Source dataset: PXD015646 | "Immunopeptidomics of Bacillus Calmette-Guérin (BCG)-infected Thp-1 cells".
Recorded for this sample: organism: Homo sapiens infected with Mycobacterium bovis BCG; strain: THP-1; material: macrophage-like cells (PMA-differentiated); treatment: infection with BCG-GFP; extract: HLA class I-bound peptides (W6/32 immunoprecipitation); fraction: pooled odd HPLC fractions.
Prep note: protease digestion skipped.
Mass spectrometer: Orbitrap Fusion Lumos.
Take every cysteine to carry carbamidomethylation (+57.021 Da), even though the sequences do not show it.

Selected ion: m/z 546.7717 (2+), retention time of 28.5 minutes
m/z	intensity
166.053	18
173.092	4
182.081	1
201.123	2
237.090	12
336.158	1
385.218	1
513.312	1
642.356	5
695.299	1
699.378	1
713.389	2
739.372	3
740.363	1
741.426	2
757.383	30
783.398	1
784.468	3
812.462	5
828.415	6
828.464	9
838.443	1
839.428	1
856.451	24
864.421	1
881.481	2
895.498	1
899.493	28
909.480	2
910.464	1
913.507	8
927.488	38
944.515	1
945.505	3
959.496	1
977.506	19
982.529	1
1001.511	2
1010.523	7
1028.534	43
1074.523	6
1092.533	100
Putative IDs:
1. DLRKEDVAM(ox)	near certain
Modifications: oxidation on M9; Chemical formula: C44H77N13O17S; Calculated monoisotopic mass: 1091.5281 Da; Mass error: +0.7 ppm; Matched intensity: 75%; Backbone bonds with an ion: 8 of 8; Source protein: Methyl-CpG-binding domain protein 4 (MBD4, O95243); Protein positions: 33-41
Peak labels: 1092.533 (precursor) | 927.488 (b8) | 757.383 (b6) | 899.493 (a8) | 856.451 (b7) | 977.506 (y8) | 166.053 (y1) | 237.090 (y2) | 913.507 (y8-CH4SO) | 642.356 (b5) | 173.092 (y2-CH4SO) | 739.372 (b6-H2O) | 201.123 (a2) | 909.480 (b8-H2O) | 864.421 (y7) | 838.443 (b7-H2O) | 385.218 (b3) | 910.464 (b8-NH3) | 959.496 (y8-H2O) | 513.312 (b4) | 839.428 (b7-NH3) | 336.158 (y3)